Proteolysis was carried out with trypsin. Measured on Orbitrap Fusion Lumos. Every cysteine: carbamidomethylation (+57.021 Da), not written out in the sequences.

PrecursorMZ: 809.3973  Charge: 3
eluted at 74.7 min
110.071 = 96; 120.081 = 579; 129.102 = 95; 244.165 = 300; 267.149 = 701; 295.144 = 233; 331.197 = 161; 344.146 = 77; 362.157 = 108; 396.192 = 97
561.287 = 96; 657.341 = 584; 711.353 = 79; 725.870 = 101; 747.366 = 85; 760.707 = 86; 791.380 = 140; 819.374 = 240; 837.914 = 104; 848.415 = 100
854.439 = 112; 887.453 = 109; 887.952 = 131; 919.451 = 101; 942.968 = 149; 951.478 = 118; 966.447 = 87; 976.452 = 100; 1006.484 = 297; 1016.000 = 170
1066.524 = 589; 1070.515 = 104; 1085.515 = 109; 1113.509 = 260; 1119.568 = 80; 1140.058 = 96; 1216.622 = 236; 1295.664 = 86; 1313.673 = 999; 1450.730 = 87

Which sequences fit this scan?
FFTEQVSHHPPISATWTESPK
Est. probability: 0.99

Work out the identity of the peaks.
immonium H = 110.071, immonium F = 120.081, y1-H2O = 129.102, y2 = 244.165, a2 = 267.149, b2 = 295.144, y3 = 331.197, internal-SHH-H2O = 344.146, internal-SHH = 362.157, b3 = 396.192, y5 = 561.287, y12++ = 657.341, y19+++ = 711.353, y13++ = 725.870, y6 = 747.366, y15++ = 837.914, y7 = 848.415, y16++ = 887.453, y16++ isotope = 887.952, y8 = 919.451, y17-NH3++ = 942.968, y17++ = 951.478, b8 = 976.452, y9 = 1006.484, y18++ = 1016.000, y19++ = 1066.524, a9 = 1085.515, b9 = 1113.509, y10 = 1119.568, y20++ = 1140.058, y11 = 1216.622, y12-H2O = 1295.664, y12 = 1313.673, y13 = 1450.730